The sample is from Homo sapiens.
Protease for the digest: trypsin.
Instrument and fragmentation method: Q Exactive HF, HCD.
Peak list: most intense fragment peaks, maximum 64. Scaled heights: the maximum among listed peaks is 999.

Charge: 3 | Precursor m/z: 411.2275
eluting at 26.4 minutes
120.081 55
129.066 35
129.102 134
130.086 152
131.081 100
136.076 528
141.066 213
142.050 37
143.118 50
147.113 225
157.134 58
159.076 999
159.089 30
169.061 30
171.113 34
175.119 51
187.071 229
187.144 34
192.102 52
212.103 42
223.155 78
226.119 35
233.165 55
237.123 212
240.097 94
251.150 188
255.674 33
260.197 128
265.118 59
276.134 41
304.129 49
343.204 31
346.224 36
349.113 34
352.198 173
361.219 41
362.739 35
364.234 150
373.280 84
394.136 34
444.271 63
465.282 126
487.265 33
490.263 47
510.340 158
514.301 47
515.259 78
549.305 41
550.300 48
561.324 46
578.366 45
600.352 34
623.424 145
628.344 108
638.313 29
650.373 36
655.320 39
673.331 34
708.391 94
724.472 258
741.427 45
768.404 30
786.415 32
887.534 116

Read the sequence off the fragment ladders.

A precursor at m/z 411.2275 with charge 3+ means a neutral mass of 1230.661 Da.

We read the y series from the C-terminus, starting from water plus a proton (19.018):
y1 147.113: +128.095 = K
y2 260.197: +113.084 = L/I
y3 373.280: +113.083 = L/I
y4 510.340: +137.060 = H
y5 623.424: +113.084 = L/I
y6 724.472: +101.048 = T
y7 887.534: +163.062 = Y
MH+ minus the last y ion: 344.13 = an unread stretch

Sequence with mass gaps: [344.13 Da]YTLHLLK. Read L as L or I.

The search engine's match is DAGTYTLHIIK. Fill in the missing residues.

344.13 = DAGT (calculated 344.133)
Calculated mass 1230.661 Da; observed 1230.661 Da.

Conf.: 0.99
Fragment ions:
  129.066 int AG
  129.102 y1-H2O
  130.086 y1-NH3
  136.076 imm Y
  147.113 y1
  159.076 a2
  169.061 b2-H2O
  187.071 b2
  187.144 y3²⁺
  223.155 int LH-CO
  237.123 int TY-CO
  251.150 int LH
  255.674 y4²⁺
  260.197 y2
  265.118 int TY
  352.198 int TLH
  362.739 y6²⁺
  364.234 int LHI
  373.280 y3
  444.271 y7²⁺
  465.282 int TLHI
  510.340 y4
  514.301 y9-H2O²⁺
  515.259 int YTLH
  623.424 y5
  724.472 y6
  887.534 y7